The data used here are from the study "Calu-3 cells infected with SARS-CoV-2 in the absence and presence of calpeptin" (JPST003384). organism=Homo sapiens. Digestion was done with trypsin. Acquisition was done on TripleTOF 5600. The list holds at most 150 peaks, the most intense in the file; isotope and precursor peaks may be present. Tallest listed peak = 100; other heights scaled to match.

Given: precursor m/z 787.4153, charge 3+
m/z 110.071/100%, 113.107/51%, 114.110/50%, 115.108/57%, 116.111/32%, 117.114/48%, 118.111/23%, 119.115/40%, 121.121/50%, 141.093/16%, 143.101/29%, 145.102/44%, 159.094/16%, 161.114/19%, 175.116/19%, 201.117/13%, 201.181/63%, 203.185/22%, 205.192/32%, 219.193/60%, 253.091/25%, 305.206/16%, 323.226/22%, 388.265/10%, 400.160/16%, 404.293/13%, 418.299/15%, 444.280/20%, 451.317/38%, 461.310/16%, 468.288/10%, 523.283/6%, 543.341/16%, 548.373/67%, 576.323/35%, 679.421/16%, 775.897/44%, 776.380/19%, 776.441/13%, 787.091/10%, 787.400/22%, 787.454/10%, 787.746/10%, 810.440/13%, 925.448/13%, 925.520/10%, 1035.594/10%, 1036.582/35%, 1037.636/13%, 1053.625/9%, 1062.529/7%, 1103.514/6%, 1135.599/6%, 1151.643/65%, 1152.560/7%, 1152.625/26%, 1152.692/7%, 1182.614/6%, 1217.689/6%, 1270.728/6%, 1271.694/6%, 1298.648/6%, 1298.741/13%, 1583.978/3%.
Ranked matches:
1) [iTRAQ8plex]-RVFITDDFHDMMPK[iTRAQ8plex] (0.99)
Mods: an iTRAQ 8-plex tag on the N-terminus and an iTRAQ 8-plex tag on K14 | Calculated mass: 2359.2278 Da | Precursor error: -1.6 ppm | Matched intensity: 50% | Species: Homo sapiens
Peak identities:
- immonium H, 110.07
- y2, 548.37
- b7, 1151.64
- reporter ion, 115.11
- reporter ion, 113.11
- reporter ion, 121.12
- reporter ion, 114.11
- reporter ion, 117.11
- b10 2+, 775.90
- reporter ion, 119.12
- y1, 451.32
- b7 2+, 576.32
- reporter ion, 116.11
- reporter ion, 118.11
- int(DFH), 400.16
- b1, 461.31
- y3, 679.42
- y4, 810.44
- y6, 1062.53